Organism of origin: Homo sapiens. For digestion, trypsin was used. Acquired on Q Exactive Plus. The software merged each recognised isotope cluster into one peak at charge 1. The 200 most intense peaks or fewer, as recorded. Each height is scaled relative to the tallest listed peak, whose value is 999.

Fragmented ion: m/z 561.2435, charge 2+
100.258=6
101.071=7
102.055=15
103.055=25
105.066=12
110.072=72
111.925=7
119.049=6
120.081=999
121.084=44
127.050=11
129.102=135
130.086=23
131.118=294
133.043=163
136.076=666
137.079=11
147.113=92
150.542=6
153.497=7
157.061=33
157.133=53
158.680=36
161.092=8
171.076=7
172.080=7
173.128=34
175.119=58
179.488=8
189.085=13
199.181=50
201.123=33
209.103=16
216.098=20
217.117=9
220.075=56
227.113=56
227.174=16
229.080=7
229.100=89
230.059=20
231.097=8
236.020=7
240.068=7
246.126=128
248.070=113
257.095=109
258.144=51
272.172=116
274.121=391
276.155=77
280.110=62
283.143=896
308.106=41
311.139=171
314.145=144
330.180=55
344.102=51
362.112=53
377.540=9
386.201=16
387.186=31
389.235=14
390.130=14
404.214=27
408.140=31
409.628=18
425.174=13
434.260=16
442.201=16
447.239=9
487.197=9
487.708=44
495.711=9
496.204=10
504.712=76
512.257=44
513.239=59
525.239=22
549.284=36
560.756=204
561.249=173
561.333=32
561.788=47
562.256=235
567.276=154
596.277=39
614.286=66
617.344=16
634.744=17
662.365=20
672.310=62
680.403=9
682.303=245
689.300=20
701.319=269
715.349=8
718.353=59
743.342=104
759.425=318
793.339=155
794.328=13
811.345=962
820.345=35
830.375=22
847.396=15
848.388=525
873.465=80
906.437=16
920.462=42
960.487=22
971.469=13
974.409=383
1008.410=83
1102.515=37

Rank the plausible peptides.
FYEDYQEK
Conf.: firm

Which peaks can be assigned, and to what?
147.113: y1
276.155: y2
404.214: y3
567.276: y4
682.303: y5
811.345: y6
974.409: y7
487.708: y7(2+)
311.139: b2
129.102: y1-H2O
130.086: y1-NH3
258.144: y2-H2O
386.201: y3-H2O
387.186: y3-NH3
793.339: y6-H2O
283.143: a2
390.130: internal YED-H2O
408.140: internal YED
101.071: imm(Q)
102.055: imm(E)
120.081: imm(F)
136.076: imm(Y)
121.084: imm(F)+i
137.079: imm(Y)+i